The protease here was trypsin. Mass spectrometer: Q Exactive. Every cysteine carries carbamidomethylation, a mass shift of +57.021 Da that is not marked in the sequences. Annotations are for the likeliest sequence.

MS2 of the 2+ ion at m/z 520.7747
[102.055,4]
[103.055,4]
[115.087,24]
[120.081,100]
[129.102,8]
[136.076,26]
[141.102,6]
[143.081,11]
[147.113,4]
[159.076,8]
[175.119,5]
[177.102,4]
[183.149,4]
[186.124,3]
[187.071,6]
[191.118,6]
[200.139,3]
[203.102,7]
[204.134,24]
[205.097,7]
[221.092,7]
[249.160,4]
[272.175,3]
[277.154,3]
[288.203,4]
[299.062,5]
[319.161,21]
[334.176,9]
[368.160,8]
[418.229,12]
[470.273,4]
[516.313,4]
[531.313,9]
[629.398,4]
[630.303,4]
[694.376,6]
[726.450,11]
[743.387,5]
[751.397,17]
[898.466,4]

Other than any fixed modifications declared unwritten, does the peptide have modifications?
No modifications to list.

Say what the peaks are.
- 147.113: y1
- 204.134: y2
- 319.161: y3
- 418.229: y4
- 531.313: y5
- 694.376: y6
- 751.397: y7
- 898.466: y8
- 143.081: b2
- 129.102: y1-H2O
- 186.124: y2-H2O
- 115.087: a2
- 177.102: internal-FG-CO
- 205.097: internal-FG
- 221.092: internal-GY
- 249.160: internal-YL-CO
- 277.154: internal-YL
- 334.176: internal-GYL
- 368.160: internal-FGY
- 120.081: immonium F
- 136.076: immonium Y

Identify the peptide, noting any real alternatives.
AAFGYLVDGK
Match probability: 99%

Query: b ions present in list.
b2.

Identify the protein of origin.
peptidylprolyl isomerase (Q54759), residues 339 to 348; the same sequence is also encoded elsewhere (other genes: 1).